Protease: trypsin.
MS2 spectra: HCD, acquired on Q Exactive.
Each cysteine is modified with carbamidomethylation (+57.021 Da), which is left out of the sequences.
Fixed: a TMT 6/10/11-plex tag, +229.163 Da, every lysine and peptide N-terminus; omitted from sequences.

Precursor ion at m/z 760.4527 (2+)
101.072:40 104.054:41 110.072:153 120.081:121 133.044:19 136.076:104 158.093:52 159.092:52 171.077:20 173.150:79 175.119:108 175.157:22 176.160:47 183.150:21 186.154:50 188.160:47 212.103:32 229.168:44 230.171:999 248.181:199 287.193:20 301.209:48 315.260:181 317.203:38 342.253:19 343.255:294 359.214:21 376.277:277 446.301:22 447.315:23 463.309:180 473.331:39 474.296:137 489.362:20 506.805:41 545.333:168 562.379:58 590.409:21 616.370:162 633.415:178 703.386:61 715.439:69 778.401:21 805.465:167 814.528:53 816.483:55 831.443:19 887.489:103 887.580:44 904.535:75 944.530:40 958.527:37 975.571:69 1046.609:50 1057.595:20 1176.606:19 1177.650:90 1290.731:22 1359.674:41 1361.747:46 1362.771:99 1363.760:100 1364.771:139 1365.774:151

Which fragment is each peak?
tag ion = 230.17, b_1 = 343.26, y_1 = 376.28, a_1 = 315.26, y_2 = 463.31, y_4 = 633.42, b_3 = 545.33, y_6 = 805.47, b_4 = 616.37, b_2 = 474.30, b_7 = 887.49, y_10 = 1177.65, y_7 = 904.54, b_5 = 715.44, y_8 = 975.57, y_3 = 562.38, y_9 = 1046.61, immonium M = 104.05, b_8 = 958.53, a_2 = 446.30, b_9 = 1057.60

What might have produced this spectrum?
IMAAVGDAVSK
Confidence: near certain, 99%
Other contenders: none close

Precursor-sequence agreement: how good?
By calculation the m/z is 760.4495, which means an error of +4.1 ppm.

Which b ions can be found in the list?
b1, b2, b3, b4, b5, b7, b8 and b9.